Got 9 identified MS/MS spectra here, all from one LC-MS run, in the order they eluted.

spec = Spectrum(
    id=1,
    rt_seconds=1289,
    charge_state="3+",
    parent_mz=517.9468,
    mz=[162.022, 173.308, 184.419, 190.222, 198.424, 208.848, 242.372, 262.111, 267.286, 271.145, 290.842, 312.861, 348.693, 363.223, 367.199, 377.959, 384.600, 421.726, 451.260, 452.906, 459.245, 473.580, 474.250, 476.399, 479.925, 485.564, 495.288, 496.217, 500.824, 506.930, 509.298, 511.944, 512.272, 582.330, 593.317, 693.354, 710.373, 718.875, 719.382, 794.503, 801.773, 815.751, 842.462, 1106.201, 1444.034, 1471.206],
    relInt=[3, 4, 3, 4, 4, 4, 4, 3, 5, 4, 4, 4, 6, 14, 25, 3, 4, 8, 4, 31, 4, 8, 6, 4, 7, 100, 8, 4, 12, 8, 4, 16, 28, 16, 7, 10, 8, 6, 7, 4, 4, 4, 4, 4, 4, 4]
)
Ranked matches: {"RNKVSQEQSKPPGP": 0.90}
Error: +1.3 ppm
Assignments: 348.693 (b6-NH3^2+) | 367.199 (y4) | 421.726 (b7^2+) | 495.288 (y5) | 511.944 (precursor-H2O^3+) | 512.272 (precursor-NH3^3+) | 582.330 (y6) | 593.317 (b10^2+) | 693.354 (y7-NH3) | 710.373 (y7) | 718.875 (b13^2+) | 719.382 (b13^2+ M+1) | 842.462 (b7)

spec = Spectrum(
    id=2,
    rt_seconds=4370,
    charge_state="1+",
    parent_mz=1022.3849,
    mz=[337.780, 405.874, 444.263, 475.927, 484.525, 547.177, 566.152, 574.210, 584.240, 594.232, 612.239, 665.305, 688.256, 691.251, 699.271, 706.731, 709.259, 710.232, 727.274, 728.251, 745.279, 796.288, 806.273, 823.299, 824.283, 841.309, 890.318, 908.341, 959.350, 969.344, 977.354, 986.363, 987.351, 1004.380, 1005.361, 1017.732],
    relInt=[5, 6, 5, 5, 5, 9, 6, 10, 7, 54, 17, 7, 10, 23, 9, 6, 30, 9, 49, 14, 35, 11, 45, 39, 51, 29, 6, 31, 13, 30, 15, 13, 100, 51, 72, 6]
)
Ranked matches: {"GGYGGGYDNY": 0.99}
Error: -0.1 ppm
Assignments: 574.210 (y4) | 594.232 (b7-H2O) | 612.239 (b7) | 688.256 (y6) | 699.271 (a8) | 709.259 (b8-H2O) | 727.274 (b8) | 728.251 (y7-NH3) | 745.279 (y7) | 823.299 (b9-H2O) | 824.283 (b9-NH3) | 841.309 (b9) | 908.341 (y8) | 1004.380 (precursor-H2O) | 1005.361 (precursor-NH3)

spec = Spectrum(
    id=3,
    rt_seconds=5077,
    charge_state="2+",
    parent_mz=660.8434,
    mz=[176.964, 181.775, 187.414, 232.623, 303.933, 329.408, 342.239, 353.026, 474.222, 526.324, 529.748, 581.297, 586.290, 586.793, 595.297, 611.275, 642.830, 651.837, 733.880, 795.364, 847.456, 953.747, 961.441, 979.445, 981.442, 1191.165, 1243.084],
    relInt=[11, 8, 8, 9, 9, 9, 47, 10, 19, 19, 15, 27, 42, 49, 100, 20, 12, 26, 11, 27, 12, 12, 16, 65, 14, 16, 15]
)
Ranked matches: {"GSVTEHPSPSPLL": 0.90}
Error: +0.1 ppm
Assignments: 342.239 (y3) | 474.222 (b5) | 526.324 (y5) | 529.748 (b11-H2O^2+) | 586.290 (b12-H2O^2+) | 586.793 (b12-H2O^2+ M+1) | 595.297 (b12^2+) | 611.275 (b6) | 651.837 (precursor-H2O^2+) | 795.364 (b8) | 847.456 (y8) | 961.441 (b10-H2O) | 979.445 (b10)

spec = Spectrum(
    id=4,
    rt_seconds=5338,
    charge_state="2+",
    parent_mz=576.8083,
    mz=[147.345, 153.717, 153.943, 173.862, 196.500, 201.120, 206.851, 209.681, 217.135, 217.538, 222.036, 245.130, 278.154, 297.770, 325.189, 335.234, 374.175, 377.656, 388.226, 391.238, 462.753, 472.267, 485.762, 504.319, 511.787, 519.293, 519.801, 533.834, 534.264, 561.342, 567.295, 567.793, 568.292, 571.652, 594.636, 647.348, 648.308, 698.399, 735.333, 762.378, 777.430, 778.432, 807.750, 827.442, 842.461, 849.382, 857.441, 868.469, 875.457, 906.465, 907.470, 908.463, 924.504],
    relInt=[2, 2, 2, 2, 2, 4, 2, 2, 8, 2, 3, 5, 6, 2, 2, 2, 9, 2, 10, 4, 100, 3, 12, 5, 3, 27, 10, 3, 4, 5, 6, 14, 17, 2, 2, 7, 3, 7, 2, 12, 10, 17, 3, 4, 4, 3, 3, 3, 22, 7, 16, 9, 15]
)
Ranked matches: {"DLPEHAVLKM": 0.99}
Error: +1.0 ppm
Assignments: 201.120 (a2) | 278.154 (y2) | 391.238 (y3) | 462.753 (y8^2+) | 519.293 (y9^2+) | 534.264 (int PEHAV) | 561.342 (y5) | 568.292 (precursor-NH3^2+) | 647.348 (int PEHAVL) | 698.399 (y6) | 762.378 (b7) | 827.442 (y7) | 857.441 (b8-H2O) | 875.457 (b8) | 907.470 (y8-NH3) | 924.504 (y8)

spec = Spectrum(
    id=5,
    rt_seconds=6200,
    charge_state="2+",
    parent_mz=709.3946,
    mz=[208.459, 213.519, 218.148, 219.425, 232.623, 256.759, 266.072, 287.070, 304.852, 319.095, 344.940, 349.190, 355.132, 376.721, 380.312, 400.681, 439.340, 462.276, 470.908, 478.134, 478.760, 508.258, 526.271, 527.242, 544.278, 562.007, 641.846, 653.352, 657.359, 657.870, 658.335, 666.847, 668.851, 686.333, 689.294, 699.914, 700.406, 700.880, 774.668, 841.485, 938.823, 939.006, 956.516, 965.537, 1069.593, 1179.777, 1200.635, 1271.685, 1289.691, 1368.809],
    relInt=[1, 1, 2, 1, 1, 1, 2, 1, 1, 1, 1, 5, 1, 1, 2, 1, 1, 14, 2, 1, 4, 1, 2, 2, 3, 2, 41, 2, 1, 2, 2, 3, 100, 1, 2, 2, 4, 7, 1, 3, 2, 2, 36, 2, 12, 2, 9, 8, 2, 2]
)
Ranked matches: {"RAITGASLADIMAK": 0.90}
Error: -0.9 ppm
Assignments: 218.148 (y2) | 349.190 (y3) | 376.721 (b8-H2O^2+) | 462.276 (y4) | 478.760 (b10^2+) | 657.359 (b7) | 700.880 (precursor-NH3^2+) | 841.485 (b9) | 956.516 (b10) | 1069.593 (b11) | 1200.635 (b12) | 1271.685 (b13)

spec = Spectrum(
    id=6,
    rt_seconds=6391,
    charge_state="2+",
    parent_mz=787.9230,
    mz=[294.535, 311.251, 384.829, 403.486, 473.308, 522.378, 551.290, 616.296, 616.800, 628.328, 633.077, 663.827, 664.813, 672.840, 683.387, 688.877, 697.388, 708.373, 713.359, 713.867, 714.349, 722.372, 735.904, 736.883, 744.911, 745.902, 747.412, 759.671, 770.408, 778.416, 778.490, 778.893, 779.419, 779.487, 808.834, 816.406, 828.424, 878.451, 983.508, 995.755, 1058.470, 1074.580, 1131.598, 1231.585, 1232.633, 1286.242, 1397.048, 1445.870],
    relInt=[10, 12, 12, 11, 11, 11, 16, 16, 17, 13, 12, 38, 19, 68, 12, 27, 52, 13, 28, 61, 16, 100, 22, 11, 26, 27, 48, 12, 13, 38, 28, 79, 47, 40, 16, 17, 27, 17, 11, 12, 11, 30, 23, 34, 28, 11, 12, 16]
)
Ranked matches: {"TQLTGPVMPVRNVY": 0.90}
Error: +1.8 ppm
Assignments: 551.290 (y4) | 688.877 (b13-NH3^2+) | 697.388 (b7) | 747.412 (y6) | 779.419 (precursor-NH3^2+) | 828.424 (b8) | 878.451 (y7) | 1074.580 (y9) | 1131.598 (y10) | 1232.633 (y11)

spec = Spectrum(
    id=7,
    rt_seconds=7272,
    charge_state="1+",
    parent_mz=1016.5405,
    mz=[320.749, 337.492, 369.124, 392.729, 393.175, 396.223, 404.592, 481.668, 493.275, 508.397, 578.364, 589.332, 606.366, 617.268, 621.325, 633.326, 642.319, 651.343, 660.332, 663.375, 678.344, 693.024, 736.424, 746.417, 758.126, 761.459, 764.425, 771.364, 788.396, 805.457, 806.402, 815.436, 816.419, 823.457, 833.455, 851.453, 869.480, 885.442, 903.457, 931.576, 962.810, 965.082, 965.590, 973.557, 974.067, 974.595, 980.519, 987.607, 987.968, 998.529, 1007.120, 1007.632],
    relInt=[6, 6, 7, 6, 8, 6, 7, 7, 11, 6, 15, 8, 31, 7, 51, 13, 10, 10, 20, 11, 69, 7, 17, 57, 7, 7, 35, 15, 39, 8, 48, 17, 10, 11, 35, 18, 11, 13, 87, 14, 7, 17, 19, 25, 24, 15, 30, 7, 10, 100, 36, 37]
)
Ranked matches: {"LPQGPLGTSF": 0.99}
Error: -0.6 ppm
Assignments: 393.175 (y4-H2O) | 396.223 (b4) | 493.275 (b5) | 578.364 (a6) | 589.332 (b6-NH3) | 606.366 (b6) | 621.325 (y6) | 660.332 (y7-H2O) | 663.375 (b7) | 678.344 (y7) | 746.417 (b8-H2O) | 764.425 (b8) | 788.396 (y8-H2O) | 806.402 (y8) | 833.455 (b9-H2O) | 851.453 (b9) | 885.442 (y9-H2O) | 903.457 (y9) | 998.529 (precursor-H2O)

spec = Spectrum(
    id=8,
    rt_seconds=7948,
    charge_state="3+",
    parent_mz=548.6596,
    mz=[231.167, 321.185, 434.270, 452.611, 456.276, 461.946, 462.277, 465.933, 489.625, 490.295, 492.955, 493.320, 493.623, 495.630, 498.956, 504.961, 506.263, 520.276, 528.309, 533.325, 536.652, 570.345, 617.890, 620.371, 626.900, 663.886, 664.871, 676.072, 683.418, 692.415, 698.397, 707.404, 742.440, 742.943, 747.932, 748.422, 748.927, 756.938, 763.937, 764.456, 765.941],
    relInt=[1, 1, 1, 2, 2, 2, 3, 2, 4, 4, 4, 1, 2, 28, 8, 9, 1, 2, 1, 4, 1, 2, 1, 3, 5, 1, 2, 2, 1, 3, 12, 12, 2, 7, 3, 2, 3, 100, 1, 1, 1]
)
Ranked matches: {"[Acetyl]-SMLRLQKRLASSVL": 0.90}
Error: +1.0 ppm
Assignments: 231.167 (y2) | 528.309 (b8^2+) | 620.371 (b10^2+) | 626.900 (y11-H2O^2+) | 663.886 (b11^2+) | 698.397 (b12-H2O^2+) | 707.404 (b12^2+) | 747.932 (b13-H2O^2+) | 748.422 (b13-NH3^2+) | 748.927 (b13-NH3^2+ M+1) | 756.938 (b13^2+)

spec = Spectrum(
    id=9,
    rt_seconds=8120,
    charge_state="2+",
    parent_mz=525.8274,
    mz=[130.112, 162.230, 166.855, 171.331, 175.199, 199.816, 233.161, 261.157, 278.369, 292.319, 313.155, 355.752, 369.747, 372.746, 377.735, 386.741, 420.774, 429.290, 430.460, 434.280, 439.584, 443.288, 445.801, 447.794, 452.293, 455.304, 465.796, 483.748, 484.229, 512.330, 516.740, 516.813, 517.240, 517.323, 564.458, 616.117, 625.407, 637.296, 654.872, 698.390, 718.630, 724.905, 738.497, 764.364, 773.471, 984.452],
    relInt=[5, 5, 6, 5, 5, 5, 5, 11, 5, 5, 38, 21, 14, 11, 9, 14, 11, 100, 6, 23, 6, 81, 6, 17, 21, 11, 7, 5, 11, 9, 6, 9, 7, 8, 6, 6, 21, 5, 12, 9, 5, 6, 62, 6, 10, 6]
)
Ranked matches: {"GRKLGLLFF": 0.98}
Error: +1.6 ppm
Assignments: 261.157 (int LF) | 313.155 (y2) | 369.747 (b7^2+) | 434.280 (b8-H2O^2+) | 443.288 (b8^2+) | 455.304 (b4) | 512.330 (b5) | 516.813 (precursor-H2O^2+) | 517.323 (precursor-NH3^2+) | 625.407 (b6) | 738.497 (b7)

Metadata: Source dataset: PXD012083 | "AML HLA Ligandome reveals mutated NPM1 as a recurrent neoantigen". Species: Homo sapiens. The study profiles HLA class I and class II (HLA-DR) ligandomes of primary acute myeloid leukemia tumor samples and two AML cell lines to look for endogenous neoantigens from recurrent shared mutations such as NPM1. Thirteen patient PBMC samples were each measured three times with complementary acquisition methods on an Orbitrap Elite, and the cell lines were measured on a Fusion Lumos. Recorded for this sample: material: peripheral blood mononuclear cells; clinical group: acute myeloid leukemia; extract: HLA-bound peptides (immunoprecipitation). Which protease was used? None; the peptides were measured undigested. The data were collected using CID fragmentation.